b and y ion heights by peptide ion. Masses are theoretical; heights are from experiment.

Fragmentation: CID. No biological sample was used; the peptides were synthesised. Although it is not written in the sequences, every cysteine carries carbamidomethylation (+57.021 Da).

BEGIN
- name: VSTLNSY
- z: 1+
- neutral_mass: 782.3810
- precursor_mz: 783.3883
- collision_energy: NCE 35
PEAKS
269.113: I = 4 y2
288.155: I = 4 b3
383.156: I = 40 y3
401.239: I = 17 b4
496.240: I = 12 y4
515.282: I = 58 b5
597.288: I = 33 y5
602.314: I = 100 b6
684.320: I = 6 y6
END

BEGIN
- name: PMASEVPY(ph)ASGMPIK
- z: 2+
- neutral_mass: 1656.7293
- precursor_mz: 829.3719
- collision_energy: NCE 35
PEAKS
300.138: I = 5 b3
357.250: I = 6 y3
387.170: I = 4 b4
473.709: I = 1 y8 2+
488.290: I = 2 y4
516.212: I = 14 b5
522.235: I = 3 y9 2+
545.312: I = 2 y5
571.769: I = 2 y10 2+
615.281: I = 33 b6
632.344: I = 3 y6
679.807: I = 1 y12 2+
703.381: I = 4 y7
712.333: I = 2 b7
715.325: I = 4 y13 2+
780.846: I = 6 y14 2+
946.410: I = 2 y8
955.363: I = 1 b8
1026.400: I = 4 b9
1043.463: I = 100 y9
1113.432: I = 1 b10
1142.532: I = 30 y10
1170.454: I = 2 b11
1271.574: I = 3 y11
1301.494: I = 6 b12
1358.606: I = 6 y12
1429.643: I = 5 y13
1511.631: I = 2 b14
END

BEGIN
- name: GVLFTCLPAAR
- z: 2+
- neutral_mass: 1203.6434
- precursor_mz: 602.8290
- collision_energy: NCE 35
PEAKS
246.156: I = 2 y2
270.181: I = 28 b3
317.193: I = 3 y3
344.184: I = 2 y6 2+
394.708: I = 3 y7 2+
414.246: I = 100 y4
417.250: I = 17 b4
468.242: I = 36 y8 2+
518.297: I = 24 b5
524.784: I = 65 y9 2+
527.330: I = 31 y5
574.318: I = 5 y10 2+
678.328: I = 21 b6
687.361: I = 49 y6
788.408: I = 72 y7
791.412: I = 62 b7
888.465: I = 4 b8
935.477: I = 48 y8
959.502: I = 3 b9
1030.539: I = 11 b10
1048.561: I = 5 y9
END

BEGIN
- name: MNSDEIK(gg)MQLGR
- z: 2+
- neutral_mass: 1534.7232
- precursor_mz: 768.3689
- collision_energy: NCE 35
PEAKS
232.140: I = 12 y2
246.091: I = 5 b2
333.123: I = 4 b3
345.224: I = 24 y3
423.734: I = 2 y6 2+
448.150: I = 7 b4
466.711: I = 2 b7 2+
473.283: I = 39 y4
480.276: I = 4 y7 2+
532.231: I = 2 b8 2+
544.798: I = 6 y8 2+
577.192: I = 8 b5
596.260: I = 2 b9 2+
602.311: I = 6 y9 2+
604.324: I = 100 y5
645.827: I = 44 y10 2+
652.802: I = 3 b10 2+
681.313: I = 4 b11 2+
690.276: I = 19 b6
702.849: I = 25 y11 2+
846.461: I = 89 y6
932.414: I = 32 b7
959.545: I = 31 y7
1063.455: I = 19 b8
1088.588: I = 21 y8
1191.513: I = 19 b9
1203.615: I = 12 y9
1290.647: I = 14 y10
1304.597: I = 24 b10
1361.619: I = 6 b11
1404.690: I = 1 y11
END

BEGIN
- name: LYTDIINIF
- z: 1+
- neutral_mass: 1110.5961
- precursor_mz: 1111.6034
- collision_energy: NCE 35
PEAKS
493.229: I = 2 b4
506.297: I = 2 y4
606.313: I = 6 b5
719.397: I = 10 b6
734.408: I = 2 y6
833.440: I = 23 b7
835.456: I = 1 y7
946.524: I = 100 b8
END

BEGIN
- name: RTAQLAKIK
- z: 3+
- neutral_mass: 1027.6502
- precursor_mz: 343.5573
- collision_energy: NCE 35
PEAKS
147.113: I = 10 y1
194.650: I = 3 y3 2+
229.130: I = 16 b4 2+
230.168: I = 18 y4 2+
258.156: I = 7 b2
260.197: I = 13 y2
285.672: I = 10 b5 2+
286.710: I = 29 y5 2+
321.190: I = 5 b6 2+
329.193: I = 59 b3
350.739: I = 1 y6 2+
385.238: I = 1 b7 2+
386.258: I = 2 y7 2+
388.292: I = 27 y3
441.780: I = 39 b8 2+
457.252: I = 100 b4
459.329: I = 96 y4
570.336: I = 17 b5
572.413: I = 43 y5
641.373: I = 6 b6
769.468: I = 2 b7
END

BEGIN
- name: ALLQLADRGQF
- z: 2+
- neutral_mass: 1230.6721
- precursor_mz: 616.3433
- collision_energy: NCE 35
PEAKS
185.128: I = 1 b2
294.145: I = 2 y2
298.213: I = 4 b3
351.166: I = 3 y3
426.271: I = 6 b4
441.264: I = 9 b8 2+
467.741: I = 2 y8 2+
469.775: I = 4 b9 2+
507.267: I = 6 y4
524.283: I = 17 y9 2+
533.804: I = 100 b10 2+
539.355: I = 14 b5
580.825: I = 2 y10 2+
610.392: I = 1 b6
622.294: I = 6 y5
693.331: I = 24 y6
725.419: I = 4 b7
806.416: I = 14 y7
881.520: I = 16 b8
934.474: I = 7 y8
938.542: I = 8 b9
1047.558: I = 2 y9
1066.600: I = 8 b10
END

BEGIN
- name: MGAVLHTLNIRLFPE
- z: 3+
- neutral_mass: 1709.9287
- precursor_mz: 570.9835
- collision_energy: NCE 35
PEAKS
189.069: I = 3 b2
245.113: I = 35 y2
260.106: I = 5 b3
331.187: I = 3 y5 2+
359.175: I = 3 b4
392.182: I = 5 y3
412.228: I = 3 b8 2+
469.250: I = 2 b9 2+
603.842: I = 5 b11 2+
609.318: I = 2 b6
620.346: I = 5 y10 2+
660.384: I = 18 b12 2+
661.367: I = 8 y5
676.888: I = 12 y11 2+
710.365: I = 2 b7
726.422: I = 17 y12 2+
733.919: I = 100 b13 2+
761.941: I = 18 y13 2+
774.451: I = 3 y6
782.445: I = 12 b14 2+
790.451: I = 68 y14 2+
888.494: I = 8 y7
END

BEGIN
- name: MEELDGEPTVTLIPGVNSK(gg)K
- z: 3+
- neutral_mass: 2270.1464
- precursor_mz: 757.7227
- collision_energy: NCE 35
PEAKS
261.090: I = 5 b2
389.251: I = 1 y2
390.133: I = 6 b3
422.238: I = 33 y7 2+
476.283: I = 2 y3
478.780: I = 5 y8 2+
503.217: I = 5 b4
585.846: I = 2 y10 2+
590.326: I = 6 y4
618.244: I = 7 b5
675.265: I = 2 b6
689.394: I = 3 y5
734.430: I = 13 y13 2+
746.416: I = 4 y6
798.951: I = 1 y14 2+
804.308: I = 9 b7
827.462: I = 10 y15 2+
843.468: I = 100 y7
884.976: I = 26 y16 2+
956.552: I = 7 y8
1006.039: I = 13 y18 2+
1069.636: I = 1 y9
1070.560: I = 4 y19 2+
1101.477: I = 3 b10
1170.684: I = 1 y10
1202.525: I = 4 b11
1315.609: I = 13 b12
1428.693: I = 7 b13
END

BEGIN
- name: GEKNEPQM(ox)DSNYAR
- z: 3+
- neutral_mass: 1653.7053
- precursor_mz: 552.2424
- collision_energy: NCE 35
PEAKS
175.119: I = 2 y1
187.071: I = 8 b2
246.156: I = 5 y2
305.651: I = 2 y5 2+
315.166: I = 2 b3
328.156: I = 3 b6 2+
363.164: I = 1 y6 2+
392.185: I = 12 b7 2+
409.219: I = 12 y3
429.209: I = 6 b4
436.682: I = 20 y7 2+
465.703: I = 25 b8 2+
500.711: I = 9 y8 2+
523.262: I = 40 y4
558.252: I = 11 b5
566.732: I = 6 b10 2+
610.294: I = 23 y5
613.759: I = 2 y10 2+
623.754: I = 4 b11 2+
655.305: I = 4 b6
670.780: I = 13 y11 2+
705.286: I = 5 b12 2+
725.321: I = 46 y6
734.828: I = 100 y12 2+
740.804: I = 4 b13 2+
783.363: I = 10 b7
872.357: I = 37 y7
1000.415: I = 1 y8
END